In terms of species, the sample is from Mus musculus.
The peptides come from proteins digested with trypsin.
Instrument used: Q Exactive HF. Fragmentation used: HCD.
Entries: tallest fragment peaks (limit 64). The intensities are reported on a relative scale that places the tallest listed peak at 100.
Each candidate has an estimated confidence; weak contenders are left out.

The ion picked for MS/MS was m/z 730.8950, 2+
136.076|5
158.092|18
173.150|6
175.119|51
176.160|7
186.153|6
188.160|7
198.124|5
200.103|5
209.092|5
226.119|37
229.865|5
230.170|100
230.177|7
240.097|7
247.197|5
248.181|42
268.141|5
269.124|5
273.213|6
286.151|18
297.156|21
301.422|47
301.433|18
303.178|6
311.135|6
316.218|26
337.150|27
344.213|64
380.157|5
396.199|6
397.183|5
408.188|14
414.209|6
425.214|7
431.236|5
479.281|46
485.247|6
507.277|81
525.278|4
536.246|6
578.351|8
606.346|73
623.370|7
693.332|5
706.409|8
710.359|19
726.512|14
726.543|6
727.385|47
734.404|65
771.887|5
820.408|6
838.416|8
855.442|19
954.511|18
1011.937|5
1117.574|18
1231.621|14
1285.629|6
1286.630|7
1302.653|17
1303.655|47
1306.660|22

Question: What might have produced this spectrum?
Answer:
* (+229.16)-NYVQPQAQQR, 99%

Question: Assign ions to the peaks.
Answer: 175.119 is y1; 303.178 is y2; 431.236 is y3; 727.385 is y6; 855.442 is y7; 954.511 is y8; 1117.574 is y9; 344.213 is b1; 507.277 is b2; 606.346 is b3; 734.404 is b4; 158.092 is y1-NH3; 286.151 is y2-NH3; 414.209 is y3-NH3; 485.247 is y4-NH3; 710.359 is y6-NH3; 838.416 is y7-NH3; 316.218 is a1; 479.281 is a2; 578.351 is a3; 706.409 is a4; 198.124 is int QP-CO; 200.103 is int QA; 226.119 is int QP; 297.156 is int PQA; 425.214 is int QPQA; 136.076 is Y immonium; 230.170 is whole tag